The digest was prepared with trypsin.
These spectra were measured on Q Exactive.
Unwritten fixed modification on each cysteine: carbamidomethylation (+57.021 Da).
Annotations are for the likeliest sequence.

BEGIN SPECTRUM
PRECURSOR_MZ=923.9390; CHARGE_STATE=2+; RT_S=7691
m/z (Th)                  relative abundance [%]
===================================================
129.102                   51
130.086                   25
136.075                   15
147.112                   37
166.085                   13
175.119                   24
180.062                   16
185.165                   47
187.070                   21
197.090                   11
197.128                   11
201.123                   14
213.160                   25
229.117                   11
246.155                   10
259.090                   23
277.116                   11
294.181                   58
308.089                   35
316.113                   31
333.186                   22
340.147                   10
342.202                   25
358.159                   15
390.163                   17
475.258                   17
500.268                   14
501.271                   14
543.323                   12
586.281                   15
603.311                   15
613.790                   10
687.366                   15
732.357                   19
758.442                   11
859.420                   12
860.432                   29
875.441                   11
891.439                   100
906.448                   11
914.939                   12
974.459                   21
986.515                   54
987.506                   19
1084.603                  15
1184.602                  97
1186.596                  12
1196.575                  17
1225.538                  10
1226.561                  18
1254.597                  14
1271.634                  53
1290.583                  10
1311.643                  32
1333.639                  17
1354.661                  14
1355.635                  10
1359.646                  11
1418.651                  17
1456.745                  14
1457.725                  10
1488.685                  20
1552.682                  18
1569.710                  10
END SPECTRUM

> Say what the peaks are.
175.119 (y1) | 246.155 (y2) | 333.186 (y3) | 475.258 (y5) | 603.311 (y6) | 732.357 (y7) | 860.432 (y8) | 974.459 (y9) | 1184.602 (y11) | 1271.634 (y12) | 1418.651 (y13) | 187.070 (b2) | 316.113 (b3) | 586.281 (y6-NH3) | 1254.597 (y12-NH3) | 1354.661 (y13-CH4SO) | 914.939 (p-H2O++)

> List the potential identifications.
GEELM[+15.9949]SPLNQEQAASAR 0.90